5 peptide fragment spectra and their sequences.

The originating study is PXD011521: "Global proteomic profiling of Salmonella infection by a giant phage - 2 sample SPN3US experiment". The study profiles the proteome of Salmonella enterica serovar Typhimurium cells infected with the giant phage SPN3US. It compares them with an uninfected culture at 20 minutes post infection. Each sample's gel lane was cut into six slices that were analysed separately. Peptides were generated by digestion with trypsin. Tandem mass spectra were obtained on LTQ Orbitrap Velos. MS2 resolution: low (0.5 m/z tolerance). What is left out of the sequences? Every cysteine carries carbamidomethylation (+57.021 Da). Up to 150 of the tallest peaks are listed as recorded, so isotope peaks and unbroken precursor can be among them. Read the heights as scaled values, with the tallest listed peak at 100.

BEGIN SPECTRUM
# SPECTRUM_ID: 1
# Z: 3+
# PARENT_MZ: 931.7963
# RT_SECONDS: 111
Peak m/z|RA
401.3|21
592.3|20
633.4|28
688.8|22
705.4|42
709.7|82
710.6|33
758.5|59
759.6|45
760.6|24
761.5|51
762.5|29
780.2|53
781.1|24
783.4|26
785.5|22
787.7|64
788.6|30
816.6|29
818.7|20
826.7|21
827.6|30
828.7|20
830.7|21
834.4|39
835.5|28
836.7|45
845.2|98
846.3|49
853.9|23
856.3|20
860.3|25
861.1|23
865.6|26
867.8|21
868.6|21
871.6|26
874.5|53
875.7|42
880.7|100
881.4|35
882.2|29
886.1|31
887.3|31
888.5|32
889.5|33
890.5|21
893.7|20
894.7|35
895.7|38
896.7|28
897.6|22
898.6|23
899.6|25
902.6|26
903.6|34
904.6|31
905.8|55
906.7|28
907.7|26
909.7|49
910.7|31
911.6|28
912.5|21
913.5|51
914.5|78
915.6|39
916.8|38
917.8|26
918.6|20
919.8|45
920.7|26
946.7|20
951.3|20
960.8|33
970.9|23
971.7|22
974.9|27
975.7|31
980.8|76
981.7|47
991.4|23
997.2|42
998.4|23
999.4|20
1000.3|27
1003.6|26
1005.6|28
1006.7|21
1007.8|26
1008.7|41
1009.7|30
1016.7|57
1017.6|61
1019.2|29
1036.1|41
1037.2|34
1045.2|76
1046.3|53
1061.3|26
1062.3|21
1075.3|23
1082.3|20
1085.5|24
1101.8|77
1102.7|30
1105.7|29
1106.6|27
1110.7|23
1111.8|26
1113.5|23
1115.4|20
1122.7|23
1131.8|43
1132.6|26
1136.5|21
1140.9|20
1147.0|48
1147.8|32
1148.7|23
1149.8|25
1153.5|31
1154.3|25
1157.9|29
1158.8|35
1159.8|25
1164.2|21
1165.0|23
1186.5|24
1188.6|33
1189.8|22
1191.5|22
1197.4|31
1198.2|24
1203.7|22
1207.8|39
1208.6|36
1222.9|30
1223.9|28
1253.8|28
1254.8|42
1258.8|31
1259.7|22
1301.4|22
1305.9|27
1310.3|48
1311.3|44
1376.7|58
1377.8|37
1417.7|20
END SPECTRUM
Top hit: DYAELLESIADRPDAEMLQTMLLR (confidence 0.99)
Matched peaks: y3 = 401.3; b5 = 592.3; y5 = 633.4; b12++ = 688.8; b6 = 705.4; y12++ = 709.7; y6 = 761.5; y6 isotope = 762.5; y13++ = 787.7; b15++ = 830.7; b7 = 834.4; y14++ = 845.2; y7 = 874.5; y15++ = 880.7; b17++ = 960.8; y17++ = 980.8; y8 = 1005.6; y8 isotope = 1006.7; y18++ = 1045.2; y19++ = 1101.8; b20++ = 1131.8; b21++ = 1197.4; y21++ = 1222.9; b22++ = 1253.8; b23++ = 1310.3; b12 = 1376.7; b12 isotope = 1377.8; y12 = 1417.7

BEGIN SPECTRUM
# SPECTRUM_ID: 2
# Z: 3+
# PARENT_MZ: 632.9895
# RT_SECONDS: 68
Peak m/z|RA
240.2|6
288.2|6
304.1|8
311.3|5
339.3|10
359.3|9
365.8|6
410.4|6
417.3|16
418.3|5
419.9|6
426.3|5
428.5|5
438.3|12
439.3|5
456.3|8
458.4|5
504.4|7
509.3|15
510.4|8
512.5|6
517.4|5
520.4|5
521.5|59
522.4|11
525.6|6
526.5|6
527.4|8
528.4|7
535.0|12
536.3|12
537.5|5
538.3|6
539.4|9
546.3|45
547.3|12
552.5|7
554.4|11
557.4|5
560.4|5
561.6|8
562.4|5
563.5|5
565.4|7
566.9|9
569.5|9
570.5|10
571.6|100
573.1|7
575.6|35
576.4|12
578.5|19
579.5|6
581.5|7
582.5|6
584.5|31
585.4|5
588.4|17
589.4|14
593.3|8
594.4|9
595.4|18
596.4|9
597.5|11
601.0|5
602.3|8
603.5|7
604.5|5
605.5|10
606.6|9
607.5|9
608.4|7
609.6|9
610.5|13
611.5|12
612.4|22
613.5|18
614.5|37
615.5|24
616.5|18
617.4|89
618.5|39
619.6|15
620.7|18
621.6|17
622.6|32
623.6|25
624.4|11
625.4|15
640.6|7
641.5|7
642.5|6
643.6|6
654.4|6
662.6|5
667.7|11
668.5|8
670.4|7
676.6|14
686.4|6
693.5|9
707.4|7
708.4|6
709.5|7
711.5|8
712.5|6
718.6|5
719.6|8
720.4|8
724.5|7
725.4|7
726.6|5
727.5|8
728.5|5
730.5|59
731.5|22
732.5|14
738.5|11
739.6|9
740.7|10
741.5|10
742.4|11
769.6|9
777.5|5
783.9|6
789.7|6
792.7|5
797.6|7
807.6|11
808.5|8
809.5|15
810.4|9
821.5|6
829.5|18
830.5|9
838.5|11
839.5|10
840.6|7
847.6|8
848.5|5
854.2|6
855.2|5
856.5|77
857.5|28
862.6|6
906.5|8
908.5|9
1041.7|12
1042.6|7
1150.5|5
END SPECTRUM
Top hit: EKEANGLNPDVLAEIER (confidence 0.99)
Matched peaks: b2-H2O = 240.2; y2 = 304.1; a3 = 359.3; y3 = 417.3; y3 isotope = 418.3; y9++ = 521.5; b10++ = 535.0; y4 = 546.3; y4 isotope = 547.3; b11-H2O++ = 575.6; y10++ = 578.5; b11++ = 584.5; b6-NH3 = 612.4; y5 = 617.4; y5 isotope = 618.5; b13++ = 676.6; b7-NH3 = 725.4; y6 = 730.5; y6 isotope = 731.5; b7 = 742.4; y7 = 829.5; y7 isotope = 830.5; b8-H2O = 838.5; b8 = 856.5; b8 isotope = 857.5; y9 = 1041.7; y9 isotope = 1042.6

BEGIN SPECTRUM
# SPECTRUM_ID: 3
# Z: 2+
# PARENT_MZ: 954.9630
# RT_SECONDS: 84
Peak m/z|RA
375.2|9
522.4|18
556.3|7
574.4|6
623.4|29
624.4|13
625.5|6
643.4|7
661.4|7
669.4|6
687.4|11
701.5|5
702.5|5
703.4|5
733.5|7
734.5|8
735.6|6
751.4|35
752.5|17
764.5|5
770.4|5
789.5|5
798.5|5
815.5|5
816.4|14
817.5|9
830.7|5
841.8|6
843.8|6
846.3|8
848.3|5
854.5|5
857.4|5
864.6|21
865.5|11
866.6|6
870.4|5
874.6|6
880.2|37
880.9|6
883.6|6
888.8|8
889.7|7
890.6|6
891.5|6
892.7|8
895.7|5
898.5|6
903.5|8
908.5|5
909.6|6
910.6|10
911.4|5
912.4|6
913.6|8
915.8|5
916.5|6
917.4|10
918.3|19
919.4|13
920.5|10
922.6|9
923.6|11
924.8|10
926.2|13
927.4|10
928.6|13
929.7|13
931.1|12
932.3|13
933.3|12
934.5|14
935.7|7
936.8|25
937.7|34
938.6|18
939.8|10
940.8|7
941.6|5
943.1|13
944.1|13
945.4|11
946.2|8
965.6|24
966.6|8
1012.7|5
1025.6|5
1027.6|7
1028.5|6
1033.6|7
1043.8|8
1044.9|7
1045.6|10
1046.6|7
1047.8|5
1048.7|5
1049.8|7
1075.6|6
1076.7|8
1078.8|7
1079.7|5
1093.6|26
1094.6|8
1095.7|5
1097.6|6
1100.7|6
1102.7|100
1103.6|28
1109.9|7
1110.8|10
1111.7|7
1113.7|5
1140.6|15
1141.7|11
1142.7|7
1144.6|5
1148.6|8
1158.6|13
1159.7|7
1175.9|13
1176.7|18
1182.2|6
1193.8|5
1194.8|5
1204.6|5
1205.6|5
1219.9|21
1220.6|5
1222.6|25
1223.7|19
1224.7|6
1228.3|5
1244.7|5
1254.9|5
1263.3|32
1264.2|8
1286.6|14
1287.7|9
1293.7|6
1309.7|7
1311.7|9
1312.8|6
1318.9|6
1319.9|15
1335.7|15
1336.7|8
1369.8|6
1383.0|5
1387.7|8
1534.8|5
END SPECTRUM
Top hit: LSDEEIEQTLQTFEAR (confidence 0.99)
Matched peaks: y3 = 375.2; y4 = 522.4; b5-H2O = 556.3; b5 = 574.4; y5 = 623.4; y5 isotope = 624.4; b6-H2O = 669.4; b6 = 687.4; y6 = 751.4; y6 isotope = 752.5; b7-H2O = 798.5; b7 = 816.4; b7 isotope = 817.5; y7 = 864.6; y7 isotope = 865.5; a8 = 916.5; y8 = 965.6; y8 isotope = 966.6; b9 = 1045.6; b9 isotope = 1046.6; y9-H2O = 1075.6; y9 = 1093.6; y9 isotope = 1094.6; b10-H2O = 1140.6; b10-H2O isotope = 1141.7; b10 = 1158.6; b10 isotope = 1159.7; y10-H2O = 1204.6; y10 = 1222.6; y10 isotope = 1223.7; b11 = 1286.6; b11 isotope = 1287.7; y11 = 1335.7; y11 isotope = 1336.7; b12-H2O = 1369.8; b12 = 1387.7; b13 = 1534.8

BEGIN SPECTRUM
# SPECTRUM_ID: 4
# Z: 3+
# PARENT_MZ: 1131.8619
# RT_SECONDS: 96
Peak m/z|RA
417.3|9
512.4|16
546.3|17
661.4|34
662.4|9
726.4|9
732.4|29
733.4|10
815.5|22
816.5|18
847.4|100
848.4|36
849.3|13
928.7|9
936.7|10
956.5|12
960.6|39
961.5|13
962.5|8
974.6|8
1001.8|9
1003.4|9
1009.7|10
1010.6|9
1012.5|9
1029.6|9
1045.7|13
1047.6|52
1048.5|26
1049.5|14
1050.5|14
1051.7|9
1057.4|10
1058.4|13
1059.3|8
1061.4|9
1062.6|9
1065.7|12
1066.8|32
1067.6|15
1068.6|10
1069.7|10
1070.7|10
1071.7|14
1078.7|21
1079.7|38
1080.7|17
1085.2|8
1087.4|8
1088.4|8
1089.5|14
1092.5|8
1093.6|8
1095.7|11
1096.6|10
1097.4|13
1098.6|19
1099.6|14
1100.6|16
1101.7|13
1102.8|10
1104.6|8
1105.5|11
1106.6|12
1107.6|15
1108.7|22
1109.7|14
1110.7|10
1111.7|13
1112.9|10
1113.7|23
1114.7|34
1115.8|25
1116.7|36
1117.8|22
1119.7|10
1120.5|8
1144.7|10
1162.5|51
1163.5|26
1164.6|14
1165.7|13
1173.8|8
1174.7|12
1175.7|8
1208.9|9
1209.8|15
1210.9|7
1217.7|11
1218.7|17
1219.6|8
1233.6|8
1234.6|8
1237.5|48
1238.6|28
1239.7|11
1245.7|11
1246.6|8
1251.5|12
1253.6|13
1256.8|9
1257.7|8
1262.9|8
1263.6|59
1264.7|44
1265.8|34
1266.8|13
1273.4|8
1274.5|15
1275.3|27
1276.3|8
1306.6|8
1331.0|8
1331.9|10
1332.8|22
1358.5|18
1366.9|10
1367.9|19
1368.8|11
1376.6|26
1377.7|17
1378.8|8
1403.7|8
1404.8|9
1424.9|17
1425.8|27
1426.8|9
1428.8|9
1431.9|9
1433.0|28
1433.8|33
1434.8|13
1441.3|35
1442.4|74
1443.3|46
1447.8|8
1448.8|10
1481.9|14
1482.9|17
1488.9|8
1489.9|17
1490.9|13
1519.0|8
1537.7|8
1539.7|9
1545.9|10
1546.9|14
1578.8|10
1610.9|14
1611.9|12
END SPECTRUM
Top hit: ILNAVPAGHDFTPLM(ox)TCYLTDSLDADELER (confidence 0.90)
Matched peaks: y3 = 417.3; y4 = 546.3; y5 = 661.4; y6 = 732.4; y6 isotope = 733.4; y7 = 847.4; y7 isotope = 848.4; y8 = 960.6; y8 isotope = 961.5; y16++ = 974.6; b18++ = 1009.7; y9-H2O = 1029.6; y9 = 1047.6; y9 isotope = 1048.5; y18++ = 1079.7; a11 or b20-H2O++ = 1107.6; b20++ = 1116.7; y10 = 1162.5; y10 isotope = 1163.5; b22++ = 1217.7; y11 = 1263.6; y11 isotope = 1264.7; b23++ = 1274.5; b24++ = 1331.9; y12 = 1376.6; y12 isotope = 1377.7; b26++ = 1424.9; y25++ = 1442.4; b28++ = 1545.9

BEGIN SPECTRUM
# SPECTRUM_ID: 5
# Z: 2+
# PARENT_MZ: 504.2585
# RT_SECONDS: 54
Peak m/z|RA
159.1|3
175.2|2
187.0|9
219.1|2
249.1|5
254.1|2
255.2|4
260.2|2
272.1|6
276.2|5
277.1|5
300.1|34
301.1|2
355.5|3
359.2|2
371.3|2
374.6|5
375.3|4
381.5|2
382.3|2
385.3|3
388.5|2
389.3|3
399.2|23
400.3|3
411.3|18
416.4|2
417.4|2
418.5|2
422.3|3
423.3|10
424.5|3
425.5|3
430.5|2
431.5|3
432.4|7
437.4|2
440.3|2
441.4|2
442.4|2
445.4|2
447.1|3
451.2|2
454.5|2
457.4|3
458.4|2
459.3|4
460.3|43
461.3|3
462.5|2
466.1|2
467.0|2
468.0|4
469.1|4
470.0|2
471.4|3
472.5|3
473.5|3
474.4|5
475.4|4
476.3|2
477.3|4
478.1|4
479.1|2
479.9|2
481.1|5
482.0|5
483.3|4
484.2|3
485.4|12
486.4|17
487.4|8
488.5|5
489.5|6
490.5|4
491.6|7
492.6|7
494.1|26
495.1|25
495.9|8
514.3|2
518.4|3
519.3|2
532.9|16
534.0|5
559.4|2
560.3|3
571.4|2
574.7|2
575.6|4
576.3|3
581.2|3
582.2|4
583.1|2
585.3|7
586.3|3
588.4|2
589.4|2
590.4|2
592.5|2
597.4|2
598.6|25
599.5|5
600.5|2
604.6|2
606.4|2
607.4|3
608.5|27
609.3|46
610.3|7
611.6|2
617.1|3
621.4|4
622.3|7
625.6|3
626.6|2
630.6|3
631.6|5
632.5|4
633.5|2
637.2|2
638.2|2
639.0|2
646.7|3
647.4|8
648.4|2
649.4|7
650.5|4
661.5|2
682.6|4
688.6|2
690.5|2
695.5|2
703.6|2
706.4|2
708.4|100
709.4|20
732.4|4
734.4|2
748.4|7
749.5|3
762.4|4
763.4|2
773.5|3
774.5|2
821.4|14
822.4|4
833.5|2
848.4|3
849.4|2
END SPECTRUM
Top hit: DAIVDAFTR (confidence 0.99)
Matched peaks: a2 = 159.1; b2 = 187.0; y2 = 276.2; b3 = 300.1; b4 = 399.2; b4 isotope = 400.3; y7++ = 411.3; y3 = 423.3; y3 isotope = 424.5; y4 = 494.1; b5 = 514.3; b6 = 585.3; b6 isotope = 586.3; y5 = 609.3; y5 isotope = 610.3; y6 = 708.4; y6 isotope = 709.4; b7 = 732.4; y7 = 821.4; y7 isotope = 822.4; b8 = 833.5